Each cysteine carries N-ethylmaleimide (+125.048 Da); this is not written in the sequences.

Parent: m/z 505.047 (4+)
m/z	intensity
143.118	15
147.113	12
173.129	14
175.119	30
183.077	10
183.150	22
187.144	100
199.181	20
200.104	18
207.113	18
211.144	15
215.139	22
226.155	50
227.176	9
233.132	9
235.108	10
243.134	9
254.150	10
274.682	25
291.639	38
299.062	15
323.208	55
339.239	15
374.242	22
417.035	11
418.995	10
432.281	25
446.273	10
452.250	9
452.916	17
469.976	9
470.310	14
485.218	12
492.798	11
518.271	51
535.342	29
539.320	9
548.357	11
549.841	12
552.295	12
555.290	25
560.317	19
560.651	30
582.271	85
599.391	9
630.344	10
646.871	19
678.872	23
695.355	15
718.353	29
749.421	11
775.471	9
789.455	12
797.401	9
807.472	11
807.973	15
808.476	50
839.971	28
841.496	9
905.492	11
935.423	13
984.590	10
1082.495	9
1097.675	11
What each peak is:
  175.119 y1 +R
  485.218 y3 +YM(ox)
  582.271 y4 +P
  291.639 y4 2+
  695.355 y5 +L
  905.492 y7 +PI
  630.344 y10 2+ +PEK
  678.872 y11 2+ +P
  452.916 y11 3+
  839.971 y14 2+ +PPK
  560.317 y14 3+
  211.144 b2 +LP
  339.239 b3 +K
  984.590 b9
  492.798 b9 2+
  518.271 y4-CH4SO
  841.496 y7-CH4SO
  646.871 y11-CH4SO 2+
  807.973 y14-CH4SO 2+
  183.150 a2
  323.208 int. PKP
  452.250 int. KPPE
  548.357 int. PKPPK
  560.651 y14 3+ isotope
Peptide: LPKPPKPPEKPILPYM(ox)R
P(correct): 99%
Modifications: oxidation on M16; Theoretical neutral mass: 2016.1594 Da; Intensity explained: 44%; Backbone bonds with an ion: 10 of 16; Source protein: Brahma-associated protein 111kD (Bap111, Q9BIW6); Residues: 82-98

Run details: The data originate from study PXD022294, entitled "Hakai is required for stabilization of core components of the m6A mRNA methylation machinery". Material from Drosophila melanogaster was analysed. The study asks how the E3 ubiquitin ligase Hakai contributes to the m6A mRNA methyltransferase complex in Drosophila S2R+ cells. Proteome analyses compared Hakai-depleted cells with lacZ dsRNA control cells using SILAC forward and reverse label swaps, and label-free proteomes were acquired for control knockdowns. Recorded for this sample: strain: S2R+; material: cells; genotype: control knockdown (lacZ dsRNA). The digest was prepared with trypsin. Which instrument and fragmentation? Q Exactive Plus and HCD.